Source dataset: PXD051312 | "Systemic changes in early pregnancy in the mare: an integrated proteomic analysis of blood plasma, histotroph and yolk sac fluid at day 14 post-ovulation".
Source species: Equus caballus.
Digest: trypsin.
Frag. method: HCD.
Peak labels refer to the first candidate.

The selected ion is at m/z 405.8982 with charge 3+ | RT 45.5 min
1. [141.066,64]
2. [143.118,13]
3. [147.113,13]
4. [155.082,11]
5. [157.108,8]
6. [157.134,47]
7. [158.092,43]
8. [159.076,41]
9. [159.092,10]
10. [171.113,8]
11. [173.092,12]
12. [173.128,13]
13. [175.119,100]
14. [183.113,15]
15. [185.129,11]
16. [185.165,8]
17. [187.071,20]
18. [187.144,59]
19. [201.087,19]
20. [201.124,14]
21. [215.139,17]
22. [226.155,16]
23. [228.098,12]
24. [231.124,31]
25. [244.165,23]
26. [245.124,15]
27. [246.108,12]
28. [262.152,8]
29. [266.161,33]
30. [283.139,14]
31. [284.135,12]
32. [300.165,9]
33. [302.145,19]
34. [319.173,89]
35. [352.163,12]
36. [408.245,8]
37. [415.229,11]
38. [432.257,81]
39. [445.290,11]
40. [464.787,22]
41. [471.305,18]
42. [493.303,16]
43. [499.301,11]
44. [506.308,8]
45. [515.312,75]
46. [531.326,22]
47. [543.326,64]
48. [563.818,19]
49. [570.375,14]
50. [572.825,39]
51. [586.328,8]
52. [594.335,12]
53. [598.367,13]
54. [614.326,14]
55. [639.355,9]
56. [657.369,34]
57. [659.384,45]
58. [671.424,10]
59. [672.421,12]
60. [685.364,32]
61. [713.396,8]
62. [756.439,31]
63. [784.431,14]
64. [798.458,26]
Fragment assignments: 143.12 internal AV-CO | 157.11 y1-H2O+ | 158.09 y1-NH3+ | 159.08 a2+ | 171.11 internal AV | 175.12 y1+ | 187.07 b2+ | 187.14 internal TL-CO | 215.14 internal TL | 245.12 y2-NH3+ | 262.15 y2+ | 302.15 y3-NH3+ | 319.17 y3+ | 408.25 y8++ | 415.23 y4-NH3+ | 432.26 y4+ | 464.79 y9++ | 506.31 y10-H2O++ | 515.31 y10++ | 531.33 y5+ | 563.82 y11-H2O++ | 572.83 y11++ | 586.33 a6+ | 614.33 b6+ | 657.37 a7+ | 659.38 y7+ | 685.36 b7+ | 756.44 a8+ | 784.43 b8+ | 798.46 y8-NH3+
Ranked matches:
1) ADTLRGAVLGSR (very high, 99%)
Chemical formula: C50H90N18O17 | Mass error: -0.3 ppm | Matched intensity: 60% | Protein: Sulfhydryl oxidase (QSOX1, A0A9L0RP87) | Protein positions: 46-57 | Stretches of unproven order: none